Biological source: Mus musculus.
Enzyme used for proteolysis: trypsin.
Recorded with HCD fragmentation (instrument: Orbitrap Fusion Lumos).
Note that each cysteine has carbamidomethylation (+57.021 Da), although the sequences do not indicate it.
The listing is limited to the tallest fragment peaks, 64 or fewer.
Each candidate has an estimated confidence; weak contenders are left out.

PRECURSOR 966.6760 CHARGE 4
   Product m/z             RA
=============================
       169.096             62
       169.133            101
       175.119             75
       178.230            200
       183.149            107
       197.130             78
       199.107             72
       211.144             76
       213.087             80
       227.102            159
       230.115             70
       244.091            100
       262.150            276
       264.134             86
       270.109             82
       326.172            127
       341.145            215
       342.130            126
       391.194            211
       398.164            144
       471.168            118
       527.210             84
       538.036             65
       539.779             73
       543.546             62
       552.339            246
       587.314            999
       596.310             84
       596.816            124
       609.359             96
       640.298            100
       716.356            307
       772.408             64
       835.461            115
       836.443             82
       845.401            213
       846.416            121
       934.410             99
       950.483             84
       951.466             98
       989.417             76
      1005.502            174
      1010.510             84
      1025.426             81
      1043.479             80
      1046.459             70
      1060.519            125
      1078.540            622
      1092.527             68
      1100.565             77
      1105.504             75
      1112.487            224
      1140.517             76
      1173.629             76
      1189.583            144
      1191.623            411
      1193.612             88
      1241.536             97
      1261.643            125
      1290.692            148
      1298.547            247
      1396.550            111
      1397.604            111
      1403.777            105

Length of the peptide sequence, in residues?
Peptide length = 34 residues.

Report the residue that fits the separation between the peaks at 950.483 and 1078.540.
With a residue mass of 128.059, glutamine (Q) matches the gap of 128.057.

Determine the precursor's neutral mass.
That works out to 3862.675 Da: (m/z − 1.00728) × 4.

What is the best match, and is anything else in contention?
1) VPELLGPEDQLVLGPDQPEDEVGES[Phospho]S[Phospho]EEEPVESR: 0.98

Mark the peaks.
169.133 a(2); 175.119 y(1); 197.130 b(2); 199.107 internal PE-CO; 213.087 internal PD; 227.102 internal PE; 244.091 internal DQ; 262.150 y(2); 270.109 internal GPD; 326.172 b(3); 341.145 internal PDQ; 342.130 internal PED; 391.194 y(3); 398.164 internal GPDQ; 471.168 internal PEDE; 552.339 b(5); 587.314 y(5); 609.359 b(6); 716.356 y(6); 835.461 b(8); 845.401 y(7); 950.483 b(9); 1078.540 b(10); 1191.623 b(11); 1290.692 b(12); 1403.777 b(13)

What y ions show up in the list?
y1, y2, y3, y5, y6 and y7.